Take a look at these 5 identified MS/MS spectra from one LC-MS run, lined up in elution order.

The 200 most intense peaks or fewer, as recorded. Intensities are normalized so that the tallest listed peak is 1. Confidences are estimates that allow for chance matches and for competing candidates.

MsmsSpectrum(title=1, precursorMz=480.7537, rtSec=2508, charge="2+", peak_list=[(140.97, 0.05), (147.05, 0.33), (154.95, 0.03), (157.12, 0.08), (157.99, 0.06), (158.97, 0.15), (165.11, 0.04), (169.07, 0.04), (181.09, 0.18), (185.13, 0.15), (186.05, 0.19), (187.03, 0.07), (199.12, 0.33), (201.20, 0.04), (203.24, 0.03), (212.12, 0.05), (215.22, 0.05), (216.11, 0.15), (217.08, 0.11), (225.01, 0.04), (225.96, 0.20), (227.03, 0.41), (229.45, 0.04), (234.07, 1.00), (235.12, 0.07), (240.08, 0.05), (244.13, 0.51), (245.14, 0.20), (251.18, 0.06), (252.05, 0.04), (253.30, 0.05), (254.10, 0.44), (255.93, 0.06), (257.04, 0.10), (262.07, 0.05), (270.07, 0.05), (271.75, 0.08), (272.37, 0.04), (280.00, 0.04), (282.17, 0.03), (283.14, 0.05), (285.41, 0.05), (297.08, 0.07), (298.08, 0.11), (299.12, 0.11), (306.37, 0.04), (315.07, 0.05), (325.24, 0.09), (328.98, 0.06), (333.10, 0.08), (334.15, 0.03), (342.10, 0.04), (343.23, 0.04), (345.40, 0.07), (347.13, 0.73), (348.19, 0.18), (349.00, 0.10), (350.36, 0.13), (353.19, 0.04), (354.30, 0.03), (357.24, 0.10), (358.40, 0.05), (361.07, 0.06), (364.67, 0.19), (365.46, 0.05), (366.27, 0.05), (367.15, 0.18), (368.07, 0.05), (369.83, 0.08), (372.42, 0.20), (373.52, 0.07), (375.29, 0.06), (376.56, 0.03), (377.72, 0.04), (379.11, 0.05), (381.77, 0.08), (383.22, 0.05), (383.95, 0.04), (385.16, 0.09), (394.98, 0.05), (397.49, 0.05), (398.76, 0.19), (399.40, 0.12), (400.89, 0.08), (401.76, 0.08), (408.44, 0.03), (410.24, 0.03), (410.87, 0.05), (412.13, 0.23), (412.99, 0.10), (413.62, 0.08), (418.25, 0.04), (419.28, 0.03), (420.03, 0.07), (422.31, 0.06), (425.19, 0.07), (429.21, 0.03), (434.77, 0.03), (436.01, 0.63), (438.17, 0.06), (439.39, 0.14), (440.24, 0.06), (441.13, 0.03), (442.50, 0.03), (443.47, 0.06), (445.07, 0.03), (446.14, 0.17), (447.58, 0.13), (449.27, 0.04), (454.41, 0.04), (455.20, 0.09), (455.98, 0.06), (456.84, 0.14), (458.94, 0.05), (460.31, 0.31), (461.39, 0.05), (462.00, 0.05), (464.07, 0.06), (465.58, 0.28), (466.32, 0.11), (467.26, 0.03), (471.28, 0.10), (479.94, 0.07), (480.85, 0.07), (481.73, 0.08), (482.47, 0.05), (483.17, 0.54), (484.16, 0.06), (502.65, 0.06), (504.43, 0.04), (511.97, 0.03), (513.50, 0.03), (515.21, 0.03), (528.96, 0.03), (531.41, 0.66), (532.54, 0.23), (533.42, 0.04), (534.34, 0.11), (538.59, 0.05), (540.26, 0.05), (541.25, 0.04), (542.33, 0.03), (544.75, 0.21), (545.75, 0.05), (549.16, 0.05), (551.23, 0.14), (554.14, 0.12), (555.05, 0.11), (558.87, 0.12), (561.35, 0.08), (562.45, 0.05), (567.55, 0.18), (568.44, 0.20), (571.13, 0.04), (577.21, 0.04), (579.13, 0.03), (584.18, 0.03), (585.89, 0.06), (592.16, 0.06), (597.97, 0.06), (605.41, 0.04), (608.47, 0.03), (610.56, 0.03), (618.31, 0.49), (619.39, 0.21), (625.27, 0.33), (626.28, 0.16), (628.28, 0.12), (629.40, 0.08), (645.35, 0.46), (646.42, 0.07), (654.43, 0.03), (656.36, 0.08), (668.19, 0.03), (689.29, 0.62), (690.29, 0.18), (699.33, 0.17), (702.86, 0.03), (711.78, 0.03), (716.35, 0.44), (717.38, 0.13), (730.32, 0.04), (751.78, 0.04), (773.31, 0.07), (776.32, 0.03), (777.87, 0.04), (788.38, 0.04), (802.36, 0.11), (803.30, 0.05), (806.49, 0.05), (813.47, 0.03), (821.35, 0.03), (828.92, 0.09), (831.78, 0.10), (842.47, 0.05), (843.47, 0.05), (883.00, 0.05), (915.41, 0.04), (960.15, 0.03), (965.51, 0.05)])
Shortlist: {"EDANALLSK": "almost certain, 99%"}
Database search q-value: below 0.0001
Source protein: fructose-bisphosphate aldolase (HMPREF0389_00042, D6GR38)
Residues: 244-252
Assigned peaks:
147.05 y1
234.07 y2
347.13 y3
460.31 y4
531.41 y5
645.35 y6
716.35 y7
216.11 y2-H2O
628.28 y6-NH3
227.03 b2-H2O
298.08 b3-H2O
412.13 b4-H2O
483.17 b5-H2O
699.33 y7-NH3 or a7
461.39 y4 isotope
532.54 y5 isotope
646.42 y6 isotope
717.38 y7 isotope

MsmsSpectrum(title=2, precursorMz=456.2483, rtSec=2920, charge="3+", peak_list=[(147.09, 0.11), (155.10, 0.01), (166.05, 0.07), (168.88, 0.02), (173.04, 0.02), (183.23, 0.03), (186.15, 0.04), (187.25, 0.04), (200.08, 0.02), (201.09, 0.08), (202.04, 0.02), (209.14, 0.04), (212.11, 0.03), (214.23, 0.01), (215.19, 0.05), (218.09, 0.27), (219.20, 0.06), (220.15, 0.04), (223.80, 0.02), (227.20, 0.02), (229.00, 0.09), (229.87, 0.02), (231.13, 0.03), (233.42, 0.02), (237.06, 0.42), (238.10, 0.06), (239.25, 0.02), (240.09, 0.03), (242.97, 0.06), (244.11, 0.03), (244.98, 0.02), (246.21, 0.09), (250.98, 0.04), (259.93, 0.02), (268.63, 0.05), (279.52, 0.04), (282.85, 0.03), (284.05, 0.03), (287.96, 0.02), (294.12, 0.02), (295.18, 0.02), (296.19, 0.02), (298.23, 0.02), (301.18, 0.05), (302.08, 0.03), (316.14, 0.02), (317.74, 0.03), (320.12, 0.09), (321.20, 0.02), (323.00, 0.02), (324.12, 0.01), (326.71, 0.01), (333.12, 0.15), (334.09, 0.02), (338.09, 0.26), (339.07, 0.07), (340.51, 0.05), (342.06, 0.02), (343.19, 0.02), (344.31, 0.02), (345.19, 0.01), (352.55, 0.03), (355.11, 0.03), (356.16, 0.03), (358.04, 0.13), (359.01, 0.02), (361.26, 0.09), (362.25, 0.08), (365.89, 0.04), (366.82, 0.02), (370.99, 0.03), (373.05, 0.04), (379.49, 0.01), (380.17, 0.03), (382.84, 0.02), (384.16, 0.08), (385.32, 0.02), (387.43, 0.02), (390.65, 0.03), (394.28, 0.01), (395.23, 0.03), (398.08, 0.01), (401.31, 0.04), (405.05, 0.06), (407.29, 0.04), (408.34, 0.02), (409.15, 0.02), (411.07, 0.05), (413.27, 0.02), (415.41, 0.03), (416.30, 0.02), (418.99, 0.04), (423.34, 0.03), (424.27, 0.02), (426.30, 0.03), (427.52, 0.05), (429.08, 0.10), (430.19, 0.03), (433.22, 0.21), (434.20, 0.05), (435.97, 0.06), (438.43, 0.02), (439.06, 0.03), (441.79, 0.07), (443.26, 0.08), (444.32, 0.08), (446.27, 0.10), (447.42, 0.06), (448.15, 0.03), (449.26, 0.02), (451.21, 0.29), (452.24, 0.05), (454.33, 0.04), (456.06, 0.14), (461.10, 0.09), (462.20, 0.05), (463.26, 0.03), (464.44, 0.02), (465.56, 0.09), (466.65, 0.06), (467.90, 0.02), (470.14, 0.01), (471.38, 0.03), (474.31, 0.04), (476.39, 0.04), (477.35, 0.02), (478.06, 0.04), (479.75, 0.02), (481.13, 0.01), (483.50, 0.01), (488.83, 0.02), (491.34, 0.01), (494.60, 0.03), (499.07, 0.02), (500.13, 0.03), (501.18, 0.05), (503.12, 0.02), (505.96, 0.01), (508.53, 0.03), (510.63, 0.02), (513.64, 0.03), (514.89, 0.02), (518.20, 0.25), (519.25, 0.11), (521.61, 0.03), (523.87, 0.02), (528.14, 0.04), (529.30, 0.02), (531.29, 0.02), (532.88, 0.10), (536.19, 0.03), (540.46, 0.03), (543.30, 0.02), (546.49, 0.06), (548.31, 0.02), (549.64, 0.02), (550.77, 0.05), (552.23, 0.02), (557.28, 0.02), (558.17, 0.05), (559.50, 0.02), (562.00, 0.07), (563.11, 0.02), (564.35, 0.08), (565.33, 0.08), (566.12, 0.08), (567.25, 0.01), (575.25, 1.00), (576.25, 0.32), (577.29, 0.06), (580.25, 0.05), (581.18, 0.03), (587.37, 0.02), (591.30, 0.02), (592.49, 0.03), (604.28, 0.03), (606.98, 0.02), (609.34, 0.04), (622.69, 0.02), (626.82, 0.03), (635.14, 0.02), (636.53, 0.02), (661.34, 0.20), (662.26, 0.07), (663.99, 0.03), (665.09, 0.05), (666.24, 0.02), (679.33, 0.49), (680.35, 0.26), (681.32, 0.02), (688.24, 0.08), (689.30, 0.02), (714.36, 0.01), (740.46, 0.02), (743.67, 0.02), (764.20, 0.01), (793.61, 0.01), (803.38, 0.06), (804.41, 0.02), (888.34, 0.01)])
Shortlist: {"VHTIIDIGGQDAK": "almost certain, 99%"}
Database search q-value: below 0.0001
Source protein: (R)-2-hydroxyglutaryl-CoA dehydratase activator (hgdC, D6GTN4)
Residues: 98-110
Assigned peaks:
147.09 y1
218.09 y2
333.12 y3
461.10 y4
518.20 y5
803.38 y8
237.06 b2
338.09 b3
451.21 b4
564.35 b5
679.33 b6
201.09 y2-NH3
320.12 b3-H2O
433.22 b4-H2O
661.34 b6-H2O
566.12 y11^2 or b11-H2O^2
575.25 y6 or b11^2
434.20 b4-H2O isotope
452.24 b4 isotope
519.25 y5 isotope
662.26 b6-H2O isotope
680.35 b6 isotope
804.41 y8 isotope

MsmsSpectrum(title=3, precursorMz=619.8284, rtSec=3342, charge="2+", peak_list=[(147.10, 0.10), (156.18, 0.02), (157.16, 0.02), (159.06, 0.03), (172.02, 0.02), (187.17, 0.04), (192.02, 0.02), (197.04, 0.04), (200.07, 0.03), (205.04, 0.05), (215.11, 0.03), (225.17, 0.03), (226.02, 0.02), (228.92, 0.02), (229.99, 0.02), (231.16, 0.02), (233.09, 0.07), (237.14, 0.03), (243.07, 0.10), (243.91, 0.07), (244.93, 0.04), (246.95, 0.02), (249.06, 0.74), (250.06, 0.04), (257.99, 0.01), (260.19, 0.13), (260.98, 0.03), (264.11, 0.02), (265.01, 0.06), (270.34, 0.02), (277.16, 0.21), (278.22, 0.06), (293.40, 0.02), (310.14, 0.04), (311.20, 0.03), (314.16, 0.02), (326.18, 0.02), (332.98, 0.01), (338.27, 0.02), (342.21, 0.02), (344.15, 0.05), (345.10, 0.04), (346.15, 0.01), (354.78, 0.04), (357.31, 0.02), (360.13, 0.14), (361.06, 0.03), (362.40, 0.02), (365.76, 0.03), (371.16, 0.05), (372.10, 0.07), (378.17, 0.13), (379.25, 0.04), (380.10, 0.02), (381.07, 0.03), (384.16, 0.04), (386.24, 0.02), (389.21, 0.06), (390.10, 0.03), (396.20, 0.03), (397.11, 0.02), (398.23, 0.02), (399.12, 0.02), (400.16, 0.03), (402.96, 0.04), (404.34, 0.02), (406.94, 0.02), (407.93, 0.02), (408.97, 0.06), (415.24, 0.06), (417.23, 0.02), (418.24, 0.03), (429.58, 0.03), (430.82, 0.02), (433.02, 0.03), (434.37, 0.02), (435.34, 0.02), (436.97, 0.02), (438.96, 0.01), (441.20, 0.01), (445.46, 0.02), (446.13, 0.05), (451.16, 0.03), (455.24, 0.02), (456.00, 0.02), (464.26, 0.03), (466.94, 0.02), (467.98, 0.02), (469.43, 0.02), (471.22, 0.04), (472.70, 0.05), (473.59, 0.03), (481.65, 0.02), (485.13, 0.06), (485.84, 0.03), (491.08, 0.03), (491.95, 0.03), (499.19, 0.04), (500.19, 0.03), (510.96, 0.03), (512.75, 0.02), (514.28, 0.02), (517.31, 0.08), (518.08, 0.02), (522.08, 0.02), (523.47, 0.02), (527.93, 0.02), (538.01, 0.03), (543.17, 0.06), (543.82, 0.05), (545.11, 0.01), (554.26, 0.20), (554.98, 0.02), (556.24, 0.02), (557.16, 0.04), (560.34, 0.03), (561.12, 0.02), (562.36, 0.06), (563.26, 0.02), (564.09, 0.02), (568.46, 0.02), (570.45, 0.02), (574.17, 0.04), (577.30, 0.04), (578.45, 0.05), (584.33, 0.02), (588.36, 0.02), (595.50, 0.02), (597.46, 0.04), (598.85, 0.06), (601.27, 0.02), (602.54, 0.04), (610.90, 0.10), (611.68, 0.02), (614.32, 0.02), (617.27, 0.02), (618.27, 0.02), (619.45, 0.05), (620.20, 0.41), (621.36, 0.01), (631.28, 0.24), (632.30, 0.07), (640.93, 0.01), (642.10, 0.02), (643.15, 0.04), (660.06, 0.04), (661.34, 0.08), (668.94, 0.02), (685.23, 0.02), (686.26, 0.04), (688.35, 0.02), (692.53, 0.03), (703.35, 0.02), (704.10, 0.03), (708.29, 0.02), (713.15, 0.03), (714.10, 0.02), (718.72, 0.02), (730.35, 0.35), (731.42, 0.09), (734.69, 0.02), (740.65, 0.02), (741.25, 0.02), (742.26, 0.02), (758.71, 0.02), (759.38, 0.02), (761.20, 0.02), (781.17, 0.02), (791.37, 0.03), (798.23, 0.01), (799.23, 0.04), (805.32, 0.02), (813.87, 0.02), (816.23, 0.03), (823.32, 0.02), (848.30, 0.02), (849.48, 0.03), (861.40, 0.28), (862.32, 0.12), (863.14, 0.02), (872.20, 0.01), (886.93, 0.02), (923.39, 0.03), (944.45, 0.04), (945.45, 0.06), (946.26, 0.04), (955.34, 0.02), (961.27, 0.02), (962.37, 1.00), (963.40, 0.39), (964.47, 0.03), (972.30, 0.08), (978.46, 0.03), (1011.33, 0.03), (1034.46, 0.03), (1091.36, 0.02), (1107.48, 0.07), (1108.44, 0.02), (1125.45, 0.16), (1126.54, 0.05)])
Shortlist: {"LYTMVNQELK": "almost certain, 99%"}
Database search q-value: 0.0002
Source protein: Translation elongation factor G (HMPREF0389_01086, D6GQW0)
Residues: 323-332
Assigned peaks:
147.10 y1
260.19 y2
389.21 y3
517.31 y4
631.28 y5
730.35 y6
861.40 y7
962.37 y8
1125.45 y9
277.16 b2
378.17 b3
243.07 y2-NH3
371.16 y3-H2O
614.32 y5-NH3
944.45 y8-H2O
945.45 y8-NH3
1107.48 y9-H2O
554.26 y9-H2O^2
360.13 b3-H2O
249.06 a2
610.90 p-H2O^2
361.06 b3-H2O isotope
379.25 b3 isotope
632.30 y5 isotope
731.42 y6 isotope
862.32 y7 isotope
946.26 y8-NH3 isotope
963.40 y8 isotope
1126.54 y9 isotope

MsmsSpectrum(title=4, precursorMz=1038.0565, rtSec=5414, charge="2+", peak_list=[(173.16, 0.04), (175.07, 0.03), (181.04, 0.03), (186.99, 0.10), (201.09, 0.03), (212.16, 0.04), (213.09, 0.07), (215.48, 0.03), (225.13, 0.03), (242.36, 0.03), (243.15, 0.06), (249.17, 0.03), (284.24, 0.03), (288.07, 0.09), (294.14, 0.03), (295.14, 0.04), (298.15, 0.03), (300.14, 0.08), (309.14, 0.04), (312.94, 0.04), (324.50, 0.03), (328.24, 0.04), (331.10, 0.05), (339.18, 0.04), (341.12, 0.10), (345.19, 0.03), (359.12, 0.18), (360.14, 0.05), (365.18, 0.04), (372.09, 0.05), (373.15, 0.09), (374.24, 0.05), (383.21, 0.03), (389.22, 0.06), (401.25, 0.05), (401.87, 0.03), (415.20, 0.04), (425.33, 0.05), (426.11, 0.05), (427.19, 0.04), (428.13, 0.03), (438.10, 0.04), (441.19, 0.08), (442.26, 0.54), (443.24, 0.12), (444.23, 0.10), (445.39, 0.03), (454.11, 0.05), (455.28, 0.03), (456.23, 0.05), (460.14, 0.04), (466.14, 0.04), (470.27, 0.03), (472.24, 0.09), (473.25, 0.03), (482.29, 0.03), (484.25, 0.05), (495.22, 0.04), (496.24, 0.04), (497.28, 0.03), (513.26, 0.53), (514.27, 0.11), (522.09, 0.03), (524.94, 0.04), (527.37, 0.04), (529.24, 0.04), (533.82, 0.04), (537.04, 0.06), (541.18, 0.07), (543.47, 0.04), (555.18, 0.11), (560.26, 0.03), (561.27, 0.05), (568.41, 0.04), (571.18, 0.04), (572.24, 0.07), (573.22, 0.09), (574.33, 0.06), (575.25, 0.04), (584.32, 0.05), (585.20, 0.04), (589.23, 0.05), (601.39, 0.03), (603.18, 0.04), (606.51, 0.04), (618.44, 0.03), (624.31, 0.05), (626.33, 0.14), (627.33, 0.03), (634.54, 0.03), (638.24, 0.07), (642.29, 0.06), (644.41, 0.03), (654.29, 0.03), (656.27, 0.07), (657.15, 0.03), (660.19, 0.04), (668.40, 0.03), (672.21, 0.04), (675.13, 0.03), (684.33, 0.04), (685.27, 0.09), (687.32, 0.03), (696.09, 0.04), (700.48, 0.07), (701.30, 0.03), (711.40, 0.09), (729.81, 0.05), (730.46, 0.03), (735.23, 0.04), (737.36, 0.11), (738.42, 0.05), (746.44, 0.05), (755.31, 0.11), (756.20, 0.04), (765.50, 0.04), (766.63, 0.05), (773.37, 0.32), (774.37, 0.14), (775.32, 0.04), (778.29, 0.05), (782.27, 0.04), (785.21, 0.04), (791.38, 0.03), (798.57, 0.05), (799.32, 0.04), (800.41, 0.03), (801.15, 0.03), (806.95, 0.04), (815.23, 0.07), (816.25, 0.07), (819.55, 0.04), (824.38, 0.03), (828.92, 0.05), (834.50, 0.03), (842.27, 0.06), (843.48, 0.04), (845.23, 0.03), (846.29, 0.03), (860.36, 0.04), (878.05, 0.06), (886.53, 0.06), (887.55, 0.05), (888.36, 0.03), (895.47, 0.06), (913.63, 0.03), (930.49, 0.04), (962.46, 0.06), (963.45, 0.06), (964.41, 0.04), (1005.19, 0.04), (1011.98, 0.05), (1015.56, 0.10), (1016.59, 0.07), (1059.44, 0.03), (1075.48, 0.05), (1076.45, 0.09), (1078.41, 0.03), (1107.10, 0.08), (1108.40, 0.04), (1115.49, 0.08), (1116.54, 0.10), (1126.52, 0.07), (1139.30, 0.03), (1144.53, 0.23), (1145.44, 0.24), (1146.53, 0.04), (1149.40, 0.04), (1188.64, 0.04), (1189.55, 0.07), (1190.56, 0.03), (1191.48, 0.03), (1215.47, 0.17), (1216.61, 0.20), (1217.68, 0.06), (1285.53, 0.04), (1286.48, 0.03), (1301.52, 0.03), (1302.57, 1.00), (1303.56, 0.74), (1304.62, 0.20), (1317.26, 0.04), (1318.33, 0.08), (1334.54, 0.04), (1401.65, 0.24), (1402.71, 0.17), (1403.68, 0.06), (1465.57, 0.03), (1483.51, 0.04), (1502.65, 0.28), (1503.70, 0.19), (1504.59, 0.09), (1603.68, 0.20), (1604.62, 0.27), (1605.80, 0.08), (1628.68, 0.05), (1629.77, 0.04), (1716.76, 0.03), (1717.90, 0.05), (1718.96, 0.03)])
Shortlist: {"ATGEITTVSAEEIFIAPGIR": "almost certain, 99%"}
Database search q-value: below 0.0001
Source protein: Pyridine nucleotide-disulfide oxidoreductase (HMPREF0389_00598, D6GPH8)
Residues: 257-276
Assigned peaks:
175.07 y1
288.07 y2
345.19 y3
442.26 y4
513.26 y5
626.33 y6
886.53 y8
1015.56 y9
1144.53 y10
1215.47 y11
1401.65 y13
1502.65 y14
1603.68 y15
359.12 b4
472.24 b5
573.22 b6
860.36 b9
1189.55 b12
495.22 y5-H2O
496.24 y5-NH3
1126.52 y10-H2O
341.12 b4-H2O
454.11 b5-H2O
555.18 b6-H2O
656.27 b7-H2O
755.31 b8-H2O
842.27 b9-H2O
331.10 a4
773.37 y7 or b8
1302.57 y12 or b13
360.14 b4 isotope
443.24 y4 isotope
473.25 b5 isotope
514.27 y5 isotope
627.33 y6 isotope
657.15 b7-H2O isotope
756.20 b8-H2O isotope
1016.59 y9 isotope
1190.56 b12 isotope
1402.71 y13 isotope
1503.70 y14 isotope

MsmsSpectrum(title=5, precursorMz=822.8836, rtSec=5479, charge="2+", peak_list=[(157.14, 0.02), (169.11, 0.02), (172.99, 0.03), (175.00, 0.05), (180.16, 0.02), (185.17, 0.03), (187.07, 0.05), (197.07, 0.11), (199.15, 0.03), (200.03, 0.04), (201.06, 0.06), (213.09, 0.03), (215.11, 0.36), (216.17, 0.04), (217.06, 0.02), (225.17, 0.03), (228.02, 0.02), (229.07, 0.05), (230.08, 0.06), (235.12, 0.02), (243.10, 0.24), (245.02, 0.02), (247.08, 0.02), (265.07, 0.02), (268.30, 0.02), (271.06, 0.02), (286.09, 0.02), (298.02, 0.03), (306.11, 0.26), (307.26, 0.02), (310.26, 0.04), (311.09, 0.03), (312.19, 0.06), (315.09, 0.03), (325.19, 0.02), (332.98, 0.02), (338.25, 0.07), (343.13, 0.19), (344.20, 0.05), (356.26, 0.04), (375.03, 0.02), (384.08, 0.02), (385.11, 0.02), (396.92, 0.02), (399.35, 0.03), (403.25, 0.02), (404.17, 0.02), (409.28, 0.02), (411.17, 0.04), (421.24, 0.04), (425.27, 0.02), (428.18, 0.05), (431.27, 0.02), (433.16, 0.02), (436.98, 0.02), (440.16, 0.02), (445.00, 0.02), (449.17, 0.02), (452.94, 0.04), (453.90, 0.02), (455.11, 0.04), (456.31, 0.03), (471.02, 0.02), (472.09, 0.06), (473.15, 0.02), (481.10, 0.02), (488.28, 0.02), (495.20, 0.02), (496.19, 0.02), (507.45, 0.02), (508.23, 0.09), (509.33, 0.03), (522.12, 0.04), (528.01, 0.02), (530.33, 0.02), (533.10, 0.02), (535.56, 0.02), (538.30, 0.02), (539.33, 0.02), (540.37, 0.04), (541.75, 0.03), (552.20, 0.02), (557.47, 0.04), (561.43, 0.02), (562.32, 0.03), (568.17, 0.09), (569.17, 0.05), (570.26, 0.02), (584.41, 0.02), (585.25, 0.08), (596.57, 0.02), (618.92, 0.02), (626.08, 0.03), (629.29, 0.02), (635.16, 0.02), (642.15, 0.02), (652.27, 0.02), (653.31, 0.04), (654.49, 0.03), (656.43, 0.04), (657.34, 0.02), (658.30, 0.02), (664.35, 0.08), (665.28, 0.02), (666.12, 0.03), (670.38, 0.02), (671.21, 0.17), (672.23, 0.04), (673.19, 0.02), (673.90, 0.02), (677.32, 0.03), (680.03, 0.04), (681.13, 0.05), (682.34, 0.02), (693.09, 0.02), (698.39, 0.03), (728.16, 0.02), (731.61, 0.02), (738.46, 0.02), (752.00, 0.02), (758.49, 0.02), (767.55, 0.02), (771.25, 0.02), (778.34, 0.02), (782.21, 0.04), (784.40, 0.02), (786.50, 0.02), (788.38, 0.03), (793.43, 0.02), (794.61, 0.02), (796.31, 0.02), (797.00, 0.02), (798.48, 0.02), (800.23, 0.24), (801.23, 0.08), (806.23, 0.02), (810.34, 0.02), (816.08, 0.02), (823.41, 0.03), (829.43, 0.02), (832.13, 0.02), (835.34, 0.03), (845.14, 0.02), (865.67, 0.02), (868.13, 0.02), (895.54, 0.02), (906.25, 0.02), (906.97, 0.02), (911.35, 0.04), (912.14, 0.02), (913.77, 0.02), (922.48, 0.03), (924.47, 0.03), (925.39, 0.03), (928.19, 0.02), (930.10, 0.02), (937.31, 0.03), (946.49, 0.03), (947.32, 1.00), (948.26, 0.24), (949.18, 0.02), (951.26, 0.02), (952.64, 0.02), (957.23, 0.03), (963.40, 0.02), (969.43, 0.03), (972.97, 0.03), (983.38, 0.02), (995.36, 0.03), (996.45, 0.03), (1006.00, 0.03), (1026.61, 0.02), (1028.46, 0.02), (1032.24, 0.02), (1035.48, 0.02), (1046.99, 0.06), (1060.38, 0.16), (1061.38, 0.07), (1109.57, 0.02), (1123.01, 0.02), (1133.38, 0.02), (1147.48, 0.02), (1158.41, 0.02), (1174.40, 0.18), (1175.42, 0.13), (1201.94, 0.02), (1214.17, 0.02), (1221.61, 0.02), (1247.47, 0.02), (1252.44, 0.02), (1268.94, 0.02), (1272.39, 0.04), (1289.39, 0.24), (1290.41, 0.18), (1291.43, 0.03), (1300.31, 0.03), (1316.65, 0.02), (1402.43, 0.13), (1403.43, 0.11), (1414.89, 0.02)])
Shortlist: {"EIIDNIFEYSDMR": "almost certain, 99%"}
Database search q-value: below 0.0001
Source protein: CBS domain protein (HMPREF0389_00579, D6GSM1)
Residues: 185-197
Assigned peaks:
175.00 y1
306.11 y2
421.24 y3
508.23 y4
671.21 y5
800.23 y6
947.32 y7
1060.38 y8
1174.40 y9
1289.39 y10
1402.43 y11
243.10 b2
585.25 b5
698.39 b6
782.21 y6-H2O
568.17 b5-NH3
215.11 a2
509.33 y4 isotope
672.23 y5 isotope
801.23 y6 isotope
948.26 y7 isotope
1061.38 y8 isotope
1175.42 y9 isotope
1290.41 y10 isotope
1403.43 y11 isotope

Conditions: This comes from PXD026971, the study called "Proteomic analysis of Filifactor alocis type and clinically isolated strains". Species sampled: Filifactor alocis. Protein digestion was performed with trypsin. Instrument: Orbitrap Fusion; fragmentation: HCD. MS2 resolution: low (0.5 m/z tolerance).